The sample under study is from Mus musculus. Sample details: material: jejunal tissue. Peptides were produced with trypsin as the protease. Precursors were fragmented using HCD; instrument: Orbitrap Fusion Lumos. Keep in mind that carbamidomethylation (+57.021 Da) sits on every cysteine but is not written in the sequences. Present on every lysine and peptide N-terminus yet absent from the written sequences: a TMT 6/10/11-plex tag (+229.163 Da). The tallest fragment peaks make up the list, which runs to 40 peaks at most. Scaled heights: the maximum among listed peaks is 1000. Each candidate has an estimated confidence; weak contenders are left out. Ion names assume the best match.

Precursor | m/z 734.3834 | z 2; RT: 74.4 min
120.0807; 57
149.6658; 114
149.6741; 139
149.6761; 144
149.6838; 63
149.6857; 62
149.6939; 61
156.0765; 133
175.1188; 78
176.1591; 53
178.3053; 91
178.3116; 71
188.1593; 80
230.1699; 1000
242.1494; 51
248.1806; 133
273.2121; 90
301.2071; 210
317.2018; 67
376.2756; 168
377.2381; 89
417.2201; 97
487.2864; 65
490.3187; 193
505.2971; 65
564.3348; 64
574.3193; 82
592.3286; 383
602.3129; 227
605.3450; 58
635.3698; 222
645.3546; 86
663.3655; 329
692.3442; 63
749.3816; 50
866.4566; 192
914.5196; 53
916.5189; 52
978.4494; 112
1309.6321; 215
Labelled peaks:
  120.0807 immonium F
  230.1699 cleaved tag
  273.2121 a(1)
  301.2071 b(1)
  376.2756 y(1)
  487.2864 b(2)
  490.3187 y(2)
  574.3193 a(3)
  602.3129 b(3)
  605.3450 y(3)
  749.3816 b(4)
  866.4566 y(5)
  978.4494 b(6)
Peptide candidates:
- AWDFNDNK | 99%
Modified residues: only the fixed ones; Precursor error: -2.5 ppm; Explained intensity: 45%; Observed mass: 1466.752 Da; Peptide ends: one end was not made by the enzyme